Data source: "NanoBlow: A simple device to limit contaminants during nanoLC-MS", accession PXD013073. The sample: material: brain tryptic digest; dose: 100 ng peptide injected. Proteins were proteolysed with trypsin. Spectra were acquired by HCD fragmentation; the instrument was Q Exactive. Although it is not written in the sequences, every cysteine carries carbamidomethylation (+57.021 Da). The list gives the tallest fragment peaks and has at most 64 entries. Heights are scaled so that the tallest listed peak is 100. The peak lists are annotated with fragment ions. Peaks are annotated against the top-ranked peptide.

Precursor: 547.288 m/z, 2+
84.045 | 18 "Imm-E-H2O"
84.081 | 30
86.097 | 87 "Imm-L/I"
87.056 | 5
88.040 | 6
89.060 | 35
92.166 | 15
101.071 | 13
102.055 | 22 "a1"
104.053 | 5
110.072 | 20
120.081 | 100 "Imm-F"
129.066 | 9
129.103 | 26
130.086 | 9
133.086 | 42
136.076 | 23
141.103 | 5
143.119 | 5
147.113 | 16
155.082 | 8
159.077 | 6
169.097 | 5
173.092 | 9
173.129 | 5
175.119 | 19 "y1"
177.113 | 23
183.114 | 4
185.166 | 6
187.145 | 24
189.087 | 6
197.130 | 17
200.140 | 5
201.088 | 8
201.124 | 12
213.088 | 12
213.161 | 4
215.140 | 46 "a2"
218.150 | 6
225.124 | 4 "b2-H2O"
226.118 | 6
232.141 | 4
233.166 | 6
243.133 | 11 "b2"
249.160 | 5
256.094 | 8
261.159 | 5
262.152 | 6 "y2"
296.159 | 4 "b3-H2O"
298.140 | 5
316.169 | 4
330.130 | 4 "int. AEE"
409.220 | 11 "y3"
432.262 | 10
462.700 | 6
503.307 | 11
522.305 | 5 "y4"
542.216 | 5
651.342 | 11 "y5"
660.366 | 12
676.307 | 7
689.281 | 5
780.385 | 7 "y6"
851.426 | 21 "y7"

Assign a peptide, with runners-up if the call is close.
EIAEELFSR (almost certain, 99%)

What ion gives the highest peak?
For m/z 120.081, the assignment is Imm-F: the immonium ion of phenylalanine.

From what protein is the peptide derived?
AMP deaminase 2 (Ampd2, Q9DBT5), residues 70 to 78.